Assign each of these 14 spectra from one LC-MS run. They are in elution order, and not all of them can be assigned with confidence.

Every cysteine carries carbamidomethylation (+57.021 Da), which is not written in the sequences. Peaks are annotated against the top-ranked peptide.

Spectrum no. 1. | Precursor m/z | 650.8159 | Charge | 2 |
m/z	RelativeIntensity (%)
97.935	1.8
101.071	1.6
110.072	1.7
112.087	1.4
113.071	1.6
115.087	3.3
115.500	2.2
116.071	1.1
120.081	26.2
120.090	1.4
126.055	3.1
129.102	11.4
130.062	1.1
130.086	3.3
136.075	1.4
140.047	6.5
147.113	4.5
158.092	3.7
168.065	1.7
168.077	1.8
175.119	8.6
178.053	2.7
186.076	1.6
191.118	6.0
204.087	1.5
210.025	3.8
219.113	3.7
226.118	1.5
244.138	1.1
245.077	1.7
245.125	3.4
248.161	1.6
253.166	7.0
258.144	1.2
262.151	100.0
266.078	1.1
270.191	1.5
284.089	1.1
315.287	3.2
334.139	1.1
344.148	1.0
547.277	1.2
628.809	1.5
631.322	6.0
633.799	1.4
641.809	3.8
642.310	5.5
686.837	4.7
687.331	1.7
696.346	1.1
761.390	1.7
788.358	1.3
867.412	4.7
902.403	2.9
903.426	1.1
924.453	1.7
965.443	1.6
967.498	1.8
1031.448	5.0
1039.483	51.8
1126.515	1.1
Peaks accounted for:
mz,ion
175.119,y1 +R
262.151,y2 +S
788.358,y6
902.403,y7 +N
1031.448,y8 +E
270.191,b2 +LR
761.390,b6
924.453,b7 +Y
1039.483,b8 +D
1126.515,b9 +S
158.092,y1-NH3
244.138,y2-H2O
245.125,y2-NH3
253.166,b2-NH3
641.809,precursor-H2O^2
642.310,precursor-NH3^2
112.087,imm. R-NH3
120.081,imm. F
136.075,imm. Y
Proposed peptide: LRENTFYDSR (confidence 0.99)
Cleavages seen: 7 of 9 | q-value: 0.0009 | Protein match: Clathrin heavy chain (NEMVEDRAFT_v1g163153, A7RVC0) | Location: 895-904 | Organism: Nematostella vectensis | Cleavage: one end was not made by the enzyme

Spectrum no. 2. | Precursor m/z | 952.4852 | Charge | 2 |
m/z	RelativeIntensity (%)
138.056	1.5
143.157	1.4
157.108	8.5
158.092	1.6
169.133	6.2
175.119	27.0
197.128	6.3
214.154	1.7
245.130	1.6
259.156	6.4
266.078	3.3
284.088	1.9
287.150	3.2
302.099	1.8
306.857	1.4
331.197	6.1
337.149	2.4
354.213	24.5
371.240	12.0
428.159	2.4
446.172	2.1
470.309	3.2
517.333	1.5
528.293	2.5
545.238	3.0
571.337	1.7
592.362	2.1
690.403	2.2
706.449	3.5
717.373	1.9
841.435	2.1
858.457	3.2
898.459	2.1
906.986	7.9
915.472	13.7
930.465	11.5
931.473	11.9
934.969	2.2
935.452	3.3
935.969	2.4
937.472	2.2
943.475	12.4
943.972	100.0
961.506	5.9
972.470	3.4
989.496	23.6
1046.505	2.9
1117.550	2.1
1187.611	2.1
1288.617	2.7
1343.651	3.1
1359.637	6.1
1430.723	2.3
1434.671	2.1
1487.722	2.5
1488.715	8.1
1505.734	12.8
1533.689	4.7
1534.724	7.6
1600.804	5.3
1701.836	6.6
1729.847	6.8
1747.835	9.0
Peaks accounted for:
mz,ion
175.119,y1 +R
371.240,y3 +PV
470.309,y4 +V
717.373,y6 +SC
915.472,y8 +PT
1046.505,y9 +M
1117.550,y10 +A
1288.617,y12 +GN
1359.637,y13 +A
1487.722,y15 +GA
1600.804,y16 +L
1747.835,y17 +F
858.457,b9
989.496,b10 +M
1187.611,b12 +PT
1434.671,b14 +SC
1729.847,b17 +VPV
157.108,y1-H2O
158.092,y1-NH3
354.213,y3-NH3
898.459,y8-NH3
287.150,b2-NH3
528.293,b5-NH3
841.435,b9-NH3
972.470,b10-NH3
961.506,a10
943.475,precursor-H2O^2
943.972,precursor-NH3^2
169.133,int(VP-CO)
197.128,int(VP)
446.172,int(PTSC)
545.238,int(PTSCV)
Proposed peptide: RFLGAAGNAMPTSCVPVR (confidence 0.99)
Cleavages seen: 12 of 17 | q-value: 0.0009 | Cleavage: one end was not made by the enzyme

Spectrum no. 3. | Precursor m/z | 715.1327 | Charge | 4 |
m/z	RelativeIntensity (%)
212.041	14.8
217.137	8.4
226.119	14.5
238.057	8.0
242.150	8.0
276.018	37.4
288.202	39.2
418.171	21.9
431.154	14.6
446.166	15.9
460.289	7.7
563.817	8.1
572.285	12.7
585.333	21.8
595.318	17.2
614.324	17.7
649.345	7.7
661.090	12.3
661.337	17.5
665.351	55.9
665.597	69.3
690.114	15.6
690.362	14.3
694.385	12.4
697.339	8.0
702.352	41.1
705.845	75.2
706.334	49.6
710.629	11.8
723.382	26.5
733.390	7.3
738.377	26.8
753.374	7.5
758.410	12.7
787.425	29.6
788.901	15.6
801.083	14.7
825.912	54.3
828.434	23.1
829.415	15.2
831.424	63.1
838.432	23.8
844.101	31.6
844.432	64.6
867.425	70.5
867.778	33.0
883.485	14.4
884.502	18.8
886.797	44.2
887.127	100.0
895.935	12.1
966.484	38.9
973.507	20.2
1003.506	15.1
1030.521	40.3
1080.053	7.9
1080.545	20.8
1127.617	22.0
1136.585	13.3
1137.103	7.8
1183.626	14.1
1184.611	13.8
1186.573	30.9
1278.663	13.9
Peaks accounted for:
mz,ion
288.202,y2 +LR
723.382,y12^2
787.425,y13^2 +K
1030.521,y17^2
1080.053,y18^2 +V
801.083,y20^3 +EL
844.101,y21^3 +E
886.797,y22^3 +K
665.351,y22^4
690.114,y23^4 +V
585.333,b5
1136.585,b19^2
883.485,b15-NH3^2
710.629,precursor-NH3^4
665.597,y22^4+i
690.362,y23^4+i
844.432,y21^3+i
887.127,y22^3+i
Proposed peptide: VVKEELVDEELKQSRPYQTPAELR selected as M+1 (confidence 0.90)
Cleavages seen: 11 of 23 | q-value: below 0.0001 | Protein match: Tim44-like domain-containing protein (NEMVEDRAFT_v1g41423, A7SUW6) | Location: 128-151 | Organism: Nematostella vectensis

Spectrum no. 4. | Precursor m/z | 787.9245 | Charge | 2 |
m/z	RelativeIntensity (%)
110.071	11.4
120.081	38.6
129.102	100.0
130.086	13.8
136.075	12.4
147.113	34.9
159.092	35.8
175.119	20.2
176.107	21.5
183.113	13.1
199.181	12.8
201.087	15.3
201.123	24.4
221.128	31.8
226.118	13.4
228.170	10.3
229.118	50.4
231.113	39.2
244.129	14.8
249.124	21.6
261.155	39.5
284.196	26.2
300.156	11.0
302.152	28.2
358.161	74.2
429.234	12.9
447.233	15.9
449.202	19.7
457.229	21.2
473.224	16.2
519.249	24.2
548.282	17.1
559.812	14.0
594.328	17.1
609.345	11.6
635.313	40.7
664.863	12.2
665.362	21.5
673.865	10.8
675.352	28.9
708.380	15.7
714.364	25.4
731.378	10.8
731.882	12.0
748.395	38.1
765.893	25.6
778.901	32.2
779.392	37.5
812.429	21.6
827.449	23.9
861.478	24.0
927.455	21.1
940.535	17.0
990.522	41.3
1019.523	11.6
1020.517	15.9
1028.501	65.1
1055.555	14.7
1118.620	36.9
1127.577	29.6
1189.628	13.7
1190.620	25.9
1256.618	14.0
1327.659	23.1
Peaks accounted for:
mz,ion
147.113,y1 +K
261.155,y2 +N
447.233,y3 +W
548.282,y4 +T
635.313,y5 +S
748.395,y6 +I
861.478,y7 +I
990.522,y8 +E
1118.620,y9 +K
559.812,y9^2
609.345,y10^2 +V
673.865,y11^2 +E
731.378,y12^2 +D
229.118,b2 +LD
358.161,b3 +E
457.229,b4 +V
714.364,b6 +KE
827.449,b7 +I
940.535,b8 +I
129.102,y1-H2O
130.086,y1-NH3
244.129,y2-NH3
664.863,y11-H2O^2
665.362,y11-NH3^2
201.123,a2
429.234,a4
228.170,int(VK)
159.092,imm. W
731.882,y12^2+i
Proposed peptide: LDEVKEIISTWNK (confidence 0.99)
Cleavages seen: 12 of 12 | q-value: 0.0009 | Protein match: (S)-3-amino-2-methylpropionate transaminase (NEMVEDRAFT_v1g227385, A7SPT6) | Location: 225-237 | Organism: Nematostella vectensis | Cleavage: one end was not made by the enzyme

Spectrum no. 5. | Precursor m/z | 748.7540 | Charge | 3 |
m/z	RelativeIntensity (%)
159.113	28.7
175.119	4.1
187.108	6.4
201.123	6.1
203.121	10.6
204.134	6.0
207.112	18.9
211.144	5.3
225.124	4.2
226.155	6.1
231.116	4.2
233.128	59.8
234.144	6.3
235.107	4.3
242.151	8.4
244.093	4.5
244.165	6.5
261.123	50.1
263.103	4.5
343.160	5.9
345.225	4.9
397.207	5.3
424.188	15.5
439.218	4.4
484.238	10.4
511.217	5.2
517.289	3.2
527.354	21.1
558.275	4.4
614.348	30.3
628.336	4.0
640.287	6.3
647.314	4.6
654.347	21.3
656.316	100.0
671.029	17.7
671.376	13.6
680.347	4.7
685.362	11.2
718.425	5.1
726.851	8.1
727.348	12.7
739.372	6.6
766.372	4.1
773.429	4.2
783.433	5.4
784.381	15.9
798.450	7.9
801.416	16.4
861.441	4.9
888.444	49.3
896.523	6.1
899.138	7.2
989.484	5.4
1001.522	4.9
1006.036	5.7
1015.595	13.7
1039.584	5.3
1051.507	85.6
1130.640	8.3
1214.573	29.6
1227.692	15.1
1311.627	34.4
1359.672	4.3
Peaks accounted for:
mz,ion
175.119,y1 +R
718.425,y6
1015.595,y9 +PTV
1001.522,y17^2
654.347,b11-H2O^2
Proposed peptide: KIMEDLQELKPTVFISVPR selected as M+1 (confidence 0.40)

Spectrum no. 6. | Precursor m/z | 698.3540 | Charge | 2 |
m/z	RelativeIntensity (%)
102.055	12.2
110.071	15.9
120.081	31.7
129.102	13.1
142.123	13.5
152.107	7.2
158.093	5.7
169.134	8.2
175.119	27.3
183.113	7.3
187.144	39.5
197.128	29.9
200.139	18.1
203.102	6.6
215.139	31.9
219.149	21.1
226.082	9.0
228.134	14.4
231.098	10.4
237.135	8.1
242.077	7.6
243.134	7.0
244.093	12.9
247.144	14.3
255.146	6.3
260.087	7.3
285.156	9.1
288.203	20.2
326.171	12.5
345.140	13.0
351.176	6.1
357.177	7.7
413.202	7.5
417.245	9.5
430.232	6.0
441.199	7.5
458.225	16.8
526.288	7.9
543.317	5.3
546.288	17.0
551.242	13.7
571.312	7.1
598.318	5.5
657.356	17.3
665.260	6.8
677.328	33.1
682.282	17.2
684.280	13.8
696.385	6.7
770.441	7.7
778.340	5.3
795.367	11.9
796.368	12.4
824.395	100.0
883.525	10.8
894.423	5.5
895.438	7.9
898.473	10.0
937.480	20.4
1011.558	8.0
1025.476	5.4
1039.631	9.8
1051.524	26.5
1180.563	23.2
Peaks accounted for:
mz,ion
175.119,y1 +R
288.203,y2 +L
417.245,y3 +E
937.480,y7
345.140,b3 +TDQ
458.225,b4 +I
158.093,y1-NH3
441.199,b4-NH3
430.232,a4
102.055,imm. E
120.081,imm. F
Proposed peptide: TDQIEFLMELR selected as M+1 (confidence 0.80); TDQLLYEM[+15.9949]LPR selected as M+1 (confidence 0.15)
The evidence is split between these peptides.

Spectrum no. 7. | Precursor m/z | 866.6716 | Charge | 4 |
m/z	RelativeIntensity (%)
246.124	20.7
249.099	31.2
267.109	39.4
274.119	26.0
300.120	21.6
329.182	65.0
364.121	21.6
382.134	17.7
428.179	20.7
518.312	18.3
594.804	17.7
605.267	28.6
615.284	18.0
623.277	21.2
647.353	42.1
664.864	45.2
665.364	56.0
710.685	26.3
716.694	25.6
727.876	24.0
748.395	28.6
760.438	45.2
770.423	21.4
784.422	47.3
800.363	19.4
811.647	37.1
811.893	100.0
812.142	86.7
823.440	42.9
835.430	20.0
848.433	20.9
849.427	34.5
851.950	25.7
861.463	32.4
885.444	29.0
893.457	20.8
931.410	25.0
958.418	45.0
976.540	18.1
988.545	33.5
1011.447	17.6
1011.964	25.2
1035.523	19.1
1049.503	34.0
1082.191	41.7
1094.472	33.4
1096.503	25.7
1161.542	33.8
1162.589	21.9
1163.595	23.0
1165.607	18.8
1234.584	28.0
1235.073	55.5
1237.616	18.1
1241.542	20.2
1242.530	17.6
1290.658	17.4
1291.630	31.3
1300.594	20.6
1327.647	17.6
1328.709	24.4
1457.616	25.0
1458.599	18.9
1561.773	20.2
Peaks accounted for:
mz,ion
518.312,y4
647.353,y5 +E
760.438,y6 +I
988.545,y8 +DI
1328.709,y11 +PDK
664.864,y11^2
1291.630,y22^2
1049.503,y27^3
811.647,y28^4 +P
1096.503,b29^3
665.364,y11^2+i
811.893,y28^4+i
812.142,y28^4+2i
Proposed peptide: AFPSDQYAAQSQVHFHGFDPDKDIIEVFPR selected as M+2 (confidence 0.85)
Cleavages seen: 9 of 29 | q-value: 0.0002 | Protein match: Kynureninase (kynu, A7SCH8) | Location: 160-189 | Organism: Nematostella vectensis

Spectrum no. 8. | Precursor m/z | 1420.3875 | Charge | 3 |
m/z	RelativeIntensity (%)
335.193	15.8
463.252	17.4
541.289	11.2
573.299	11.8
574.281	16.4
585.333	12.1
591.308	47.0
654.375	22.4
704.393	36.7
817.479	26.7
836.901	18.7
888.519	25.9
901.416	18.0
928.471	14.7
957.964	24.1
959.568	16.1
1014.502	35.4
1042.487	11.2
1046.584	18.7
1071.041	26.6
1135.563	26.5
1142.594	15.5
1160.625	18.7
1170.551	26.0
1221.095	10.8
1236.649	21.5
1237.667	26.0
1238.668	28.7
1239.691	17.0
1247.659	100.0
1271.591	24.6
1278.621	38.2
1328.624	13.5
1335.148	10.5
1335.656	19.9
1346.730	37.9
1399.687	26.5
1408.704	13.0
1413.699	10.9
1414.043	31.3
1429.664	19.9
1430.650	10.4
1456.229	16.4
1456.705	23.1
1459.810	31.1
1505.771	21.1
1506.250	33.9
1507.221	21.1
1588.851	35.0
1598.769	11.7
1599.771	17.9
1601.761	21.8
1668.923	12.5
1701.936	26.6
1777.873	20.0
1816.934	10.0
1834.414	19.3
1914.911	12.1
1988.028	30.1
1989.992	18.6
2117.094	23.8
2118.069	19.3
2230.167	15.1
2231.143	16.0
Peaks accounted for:
mz,ion
335.193,y3 +STK
463.252,y4 +Q
591.308,y5 +Q
704.393,y6 +I
817.479,y7 +L
888.519,y8 +A
959.568,y9 +A
1046.584,y10 +S
1160.625,y11 +N
1247.659,y12 +S
1346.730,y13 +V
1459.810,y14 +L
1588.851,y15 +E
1701.936,y16 +I
1816.934,y17 +D
1988.028,y19 +GN
2117.094,y20 +E
2230.167,y21 +I
541.289,b5
654.375,b6 +I
1042.487,b9 +CNN
1170.551,b10 +Q
1271.591,b11 +T
1328.624,b12 +G
1429.664,b13 +T
836.901,b15^2 +KD
901.416,b16^2 +E
1914.911,b17 +I
957.964,b17^2
1014.502,b18^2 +I
1071.041,b19^2 +I
1135.563,b20^2 +E
1221.095,b22^2 +GN
1278.621,b23^2 +D
1335.148,b24^2 +I
1399.687,b25^2 +E
1456.229,b26^2 +L
1505.771,b27^2 +V
573.299,y5-H2O
574.281,y5-NH3
1413.699,precursor-H2O^3
1414.043,precursor-NH3^3
1335.656,b24^2+i
Proposed peptide: MRPGVICNNQTGTKDEIIIEGNDIELVSNSAALIQQSTK selected as M+2 (confidence 0.99)
Cleavages seen: 28 of 38 | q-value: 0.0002 | Protein match: Large ribosomal subunit protein uL6 (NEMVEDRAFT_v1g242566, A7S3C2) | Location: 126-164 | Organism: Nematostella vectensis

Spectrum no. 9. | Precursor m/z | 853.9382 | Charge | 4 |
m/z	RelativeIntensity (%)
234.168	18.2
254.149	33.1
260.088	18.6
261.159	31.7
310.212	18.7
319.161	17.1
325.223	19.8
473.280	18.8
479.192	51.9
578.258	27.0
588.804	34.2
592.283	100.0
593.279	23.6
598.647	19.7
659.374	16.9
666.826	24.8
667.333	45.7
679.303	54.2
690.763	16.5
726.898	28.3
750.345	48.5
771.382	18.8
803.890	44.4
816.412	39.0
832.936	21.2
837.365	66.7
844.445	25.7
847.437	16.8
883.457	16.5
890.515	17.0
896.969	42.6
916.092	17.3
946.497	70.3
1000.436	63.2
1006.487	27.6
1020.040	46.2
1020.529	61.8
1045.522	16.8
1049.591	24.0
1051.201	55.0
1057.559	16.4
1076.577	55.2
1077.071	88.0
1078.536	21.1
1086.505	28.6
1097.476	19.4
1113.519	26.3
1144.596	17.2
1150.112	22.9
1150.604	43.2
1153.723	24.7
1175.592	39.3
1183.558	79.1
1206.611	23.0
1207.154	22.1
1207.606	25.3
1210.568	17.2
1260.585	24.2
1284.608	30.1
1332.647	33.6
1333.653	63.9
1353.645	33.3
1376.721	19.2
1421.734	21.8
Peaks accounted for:
mz,ion
319.161,y3 +DGK
479.192,y4 +C
578.258,y5 +V
679.303,y6 +T
750.345,y7 +A
837.365,y8 +S
1000.436,y9 +Y
1113.519,y10 +L
1260.585,y11 +F
1051.201,y28^3
261.159,b2 +FI
1076.577,b19^2
1150.112,b20^2 +F
896.969,b16-NH3^2
310.212,int(IPV)
659.374,int(PVLYVS)
1077.071,b19^2+i
1150.604,b20^2+i
Proposed peptide: FIPVLYVSPKPERADPDQVFLYSATVCDGK selected as M+1 (confidence 0.85); FIPVLYVSPKPERADPDQ[+0.9840]VFLYSATVCDGK (confidence 0.05)
Deamidation and a 13C precursor both add about 1 Da.
Cleavages seen: 10 of 29 | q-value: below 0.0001 | Protein match: Uncharacterized protein (NEMVEDRAFT_v1g244012, A7SAP7) | Location: 31-60 | Organism: Nematostella vectensis

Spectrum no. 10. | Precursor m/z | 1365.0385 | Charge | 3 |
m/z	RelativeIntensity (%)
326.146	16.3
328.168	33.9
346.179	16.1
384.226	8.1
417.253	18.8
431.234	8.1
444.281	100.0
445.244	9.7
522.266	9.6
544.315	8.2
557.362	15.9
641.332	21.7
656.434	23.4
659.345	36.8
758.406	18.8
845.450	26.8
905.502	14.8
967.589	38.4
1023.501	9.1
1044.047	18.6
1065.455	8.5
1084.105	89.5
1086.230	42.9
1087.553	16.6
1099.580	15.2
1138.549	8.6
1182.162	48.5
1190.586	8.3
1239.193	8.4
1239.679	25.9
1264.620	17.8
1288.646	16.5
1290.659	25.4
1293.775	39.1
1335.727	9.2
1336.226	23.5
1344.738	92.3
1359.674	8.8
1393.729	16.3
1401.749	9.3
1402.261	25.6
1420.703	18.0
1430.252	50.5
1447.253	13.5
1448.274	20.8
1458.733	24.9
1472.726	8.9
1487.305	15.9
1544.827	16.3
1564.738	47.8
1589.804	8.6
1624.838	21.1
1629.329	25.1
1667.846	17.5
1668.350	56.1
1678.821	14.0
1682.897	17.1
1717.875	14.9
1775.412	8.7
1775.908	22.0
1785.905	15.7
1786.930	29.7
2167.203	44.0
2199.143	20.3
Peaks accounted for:
mz,ion
444.281,y4
557.362,y5 +L
656.434,y6 +V
967.589,y9 +PVD
1293.775,y12 +PTK
905.502,y17^2
2167.203,y20 +PFI
1084.105,y20^2
1182.162,y22^2 +PV
1239.193,y23^2 +N
1344.738,y25^2 +PN
1402.261,y26^2 +N[+0.9840]
1487.305,y28^2 +IG
1544.827,y29^2 +D
1624.838,y30^2 +C
1668.350,y31^2 +S
1717.875,y32^2 +V
1775.412,y33^2 +D
346.179,b3 +LTM
445.244,b4 +V
544.315,b5 +V
659.345,b6 +D
758.406,b7 +V
845.450,b8 +S
1335.727,y25-H2O^2
1336.226,y25-NH3^2
1393.729,y26-NH3^2
328.168,b3-H2O
641.332,b6-H2O
417.253,a4
326.146,int(PNN)
431.234,int(TMVV)
522.266,int(PNNPV)
1775.908,y33^2+i
Proposed peptide: LTMVVDVSCDIGN[+0.9840]PNNPVPFIENATTPTKPVDVLPLSK (confidence 0.65)

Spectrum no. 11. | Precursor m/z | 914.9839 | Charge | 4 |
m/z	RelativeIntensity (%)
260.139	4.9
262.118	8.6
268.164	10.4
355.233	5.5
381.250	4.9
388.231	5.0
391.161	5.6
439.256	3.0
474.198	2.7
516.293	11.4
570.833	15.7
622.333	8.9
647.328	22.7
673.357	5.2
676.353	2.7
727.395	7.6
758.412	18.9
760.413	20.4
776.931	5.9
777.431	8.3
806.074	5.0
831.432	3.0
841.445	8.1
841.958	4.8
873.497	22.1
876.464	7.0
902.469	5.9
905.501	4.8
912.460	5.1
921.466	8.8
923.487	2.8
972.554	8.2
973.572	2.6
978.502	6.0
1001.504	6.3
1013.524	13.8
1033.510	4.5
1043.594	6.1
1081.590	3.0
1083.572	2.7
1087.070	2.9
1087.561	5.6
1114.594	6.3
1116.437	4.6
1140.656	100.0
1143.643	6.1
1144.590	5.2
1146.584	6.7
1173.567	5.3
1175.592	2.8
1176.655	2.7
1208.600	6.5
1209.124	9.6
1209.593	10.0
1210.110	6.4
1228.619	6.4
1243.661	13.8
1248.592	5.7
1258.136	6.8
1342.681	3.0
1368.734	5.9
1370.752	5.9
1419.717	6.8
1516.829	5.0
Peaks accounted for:
mz,ion
388.231,y3 +NVR
516.293,y4 +Q
647.328,y5 +M
760.413,y6 +L
873.497,y7 +L
972.554,y8 +V
1043.594,y9 +A
1140.656,y10 +P
570.833,y10^2
673.357,b6
1114.594,b10
1243.661,b11 +E
622.333,b11^2
727.395,b13^2 +PL
776.931,b14^2 +V
841.445,b15^2 +E
921.466,b16^2 +C
1013.524,b18^2 +IA
1087.070,b19^2 +F
1208.600,b21^2 +NE
806.074,b21^3
1258.136,b22^2 +V
841.958,y15-H2O^2
978.502,y17-H2O^2
912.460,b16-H2O^2
262.118,int(FN)
268.164,int(VPA)
381.250,int(PAVL)
391.161,int(FNE)
439.256,int(EPLV)
474.198,int(ECIA)
777.431,b14^2+i
Proposed peptide: NKETSLKEALEPLVECIAFNEVPAVLLMQNVR selected as M+2 (confidence 0.90); NKETSLKEALEPLVECIAFN[+0.9840]EVPAVLLMQNVR selected as M+1 (confidence 0.10)
Deamidation and a 13C precursor both add about 1 Da.
Cleavages seen: 18 of 31 | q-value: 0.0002 | Protein match: BTB domain-containing protein (NEMVEDRAFT_v1g241477, A7RY38) | Location: 261-292 | Organism: Nematostella vectensis

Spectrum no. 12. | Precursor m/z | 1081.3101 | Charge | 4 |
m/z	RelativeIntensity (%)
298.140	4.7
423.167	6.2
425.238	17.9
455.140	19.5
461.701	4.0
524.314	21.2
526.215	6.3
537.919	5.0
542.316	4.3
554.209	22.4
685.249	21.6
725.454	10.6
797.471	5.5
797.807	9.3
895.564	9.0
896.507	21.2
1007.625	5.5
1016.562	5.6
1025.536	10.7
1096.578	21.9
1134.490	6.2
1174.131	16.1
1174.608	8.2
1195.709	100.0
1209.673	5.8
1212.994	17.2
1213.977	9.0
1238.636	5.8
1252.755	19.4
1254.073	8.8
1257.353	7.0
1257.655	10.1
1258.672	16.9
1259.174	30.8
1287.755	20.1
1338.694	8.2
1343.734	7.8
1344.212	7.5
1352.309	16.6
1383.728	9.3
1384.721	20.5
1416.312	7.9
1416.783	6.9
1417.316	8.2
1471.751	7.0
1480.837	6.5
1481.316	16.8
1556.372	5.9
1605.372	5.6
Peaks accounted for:
mz,ion
1195.709,y21^2
797.471,y21^3
1287.755,y23^2 +AI
1416.312,y26^2 +EGA
1480.837,y27^2 +E
1212.994,y33^3
455.140,b3 +MCY
554.209,b4 +V
685.249,b5 +M
526.215,a4
298.140,int(PEA)
423.167,int(CYV)
797.807,y21^3+i
Proposed peptide: MCYVMPEAMTFEEGAAIPITYLTAHLILFHLGNLGLRK selected as M+1 (confidence 0.60)

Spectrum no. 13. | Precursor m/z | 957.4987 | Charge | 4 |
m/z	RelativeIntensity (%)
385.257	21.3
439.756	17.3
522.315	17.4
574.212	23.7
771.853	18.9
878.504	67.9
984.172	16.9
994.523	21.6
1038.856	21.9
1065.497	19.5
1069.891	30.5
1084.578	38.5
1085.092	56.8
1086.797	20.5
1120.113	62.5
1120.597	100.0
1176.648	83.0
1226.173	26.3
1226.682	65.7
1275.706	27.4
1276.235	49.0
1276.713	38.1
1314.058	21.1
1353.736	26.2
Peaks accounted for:
mz,ion
385.257,y3 +PIR
522.315,y4 +H
878.504,y7 +WGI
439.756,y7^2
1084.578,y19^2
1120.113,y20^2 +A
1176.648,y21^2 +L
1226.173,y22^2 +V
1275.706,y23^2 +V
1353.736,y25^2 +GV
574.212,b5
1226.682,y22^2+i
Proposed peptide: SQDNEIGDGTTGVVVLAGALLEHAEQLLDWGIHPIR selected as M+3 (confidence 0.90)
Cleavages seen: 10 of 35 | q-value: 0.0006

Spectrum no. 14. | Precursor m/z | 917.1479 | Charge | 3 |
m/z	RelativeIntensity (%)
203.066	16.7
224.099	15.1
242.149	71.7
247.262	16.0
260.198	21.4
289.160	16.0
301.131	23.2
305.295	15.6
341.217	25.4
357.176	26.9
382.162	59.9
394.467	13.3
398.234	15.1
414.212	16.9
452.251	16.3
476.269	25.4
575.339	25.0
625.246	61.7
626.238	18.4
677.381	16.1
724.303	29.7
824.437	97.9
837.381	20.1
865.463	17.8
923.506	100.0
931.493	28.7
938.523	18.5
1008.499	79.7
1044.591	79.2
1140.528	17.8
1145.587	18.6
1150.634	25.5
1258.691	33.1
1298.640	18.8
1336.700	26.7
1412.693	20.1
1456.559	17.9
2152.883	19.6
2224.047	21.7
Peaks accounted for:
mz,ion
289.160,y2 +NR
677.381,y5 +IQF
824.437,y6 +F
923.506,y7 +V
1150.634,y9 +NL
1336.700,y10 +W
398.234,b4
1298.640,b12
414.212,int(IWN)
Proposed peptide: ALVNMDDPTVLEIWNLVFIQFNR selected as M+2 (confidence 0.90)
Cleavages seen: 8 of 22 | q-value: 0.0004 | Protein match: Alanine--tRNA ligase (NEMVEDRAFT_v1g189992, A7SHU9) | Location: 201-223 | Organism: Nematostella vectensis

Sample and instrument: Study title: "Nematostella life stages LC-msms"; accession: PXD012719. Material from Nematostella vectensis was analysed. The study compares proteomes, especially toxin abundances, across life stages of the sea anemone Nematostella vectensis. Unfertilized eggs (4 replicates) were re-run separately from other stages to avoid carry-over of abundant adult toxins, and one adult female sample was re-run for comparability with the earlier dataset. Enzyme used for proteolysis: trypsin. The spectra come from Q Exactive, and fragmentation was by HCD.